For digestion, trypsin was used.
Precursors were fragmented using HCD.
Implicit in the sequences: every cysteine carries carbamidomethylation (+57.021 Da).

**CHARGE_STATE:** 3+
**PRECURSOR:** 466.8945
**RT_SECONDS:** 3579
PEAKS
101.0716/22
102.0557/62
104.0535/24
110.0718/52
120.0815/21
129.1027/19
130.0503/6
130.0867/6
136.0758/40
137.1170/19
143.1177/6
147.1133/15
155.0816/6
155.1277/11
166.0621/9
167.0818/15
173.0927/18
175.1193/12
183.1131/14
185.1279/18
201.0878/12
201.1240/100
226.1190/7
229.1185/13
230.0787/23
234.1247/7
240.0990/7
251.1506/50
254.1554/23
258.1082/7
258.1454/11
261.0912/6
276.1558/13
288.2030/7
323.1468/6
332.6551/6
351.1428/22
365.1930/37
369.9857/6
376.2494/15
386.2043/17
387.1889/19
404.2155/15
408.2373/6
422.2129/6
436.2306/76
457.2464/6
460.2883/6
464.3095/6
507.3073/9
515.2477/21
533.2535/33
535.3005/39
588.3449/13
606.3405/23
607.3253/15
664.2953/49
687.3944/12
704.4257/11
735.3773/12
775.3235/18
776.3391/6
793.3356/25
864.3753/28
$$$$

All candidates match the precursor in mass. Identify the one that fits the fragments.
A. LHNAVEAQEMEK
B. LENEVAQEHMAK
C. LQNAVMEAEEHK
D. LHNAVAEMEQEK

Selected: D, LHNAVAEMEQEK.

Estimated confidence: 0.99
Labelled peaks: 147.1133 = y1 +K, 276.1558 = y2 +E, 404.2155 = y3 +Q, 533.2535 = y4 +E, 664.2953 = y5 +M, 332.6551 = y5 2+, 793.3356 = y6 +E, 864.3753 = y7 +A, 251.1506 = b2 +LH, 365.1930 = b3 +N, 436.2306 = b4 +A, 535.3005 = b5 +V, 606.3405 = b6 +A, 735.3773 = b7 +E, 129.1027 = y1-H2O, 130.0867 = y1-NH3, 258.1454 = y2-H2O, 386.2043 = y3-H2O, 387.1889 = y3-NH3, 515.2477 = y4-H2O, 775.3235 = y6-H2O, 408.2373 = a4, 507.3073 = a5, 173.0927 = internal AE-CO, 201.0878 = internal AE, 240.0990 = internal EQ-H2O, 258.1082 = internal EQ, 261.0912 = internal EM, 323.1468 = internal HNA, 422.2129 = internal HNAV, 101.0716 = immonium Q, 102.0557 = immonium E, 104.0535 = immonium M, 110.0718 = immonium H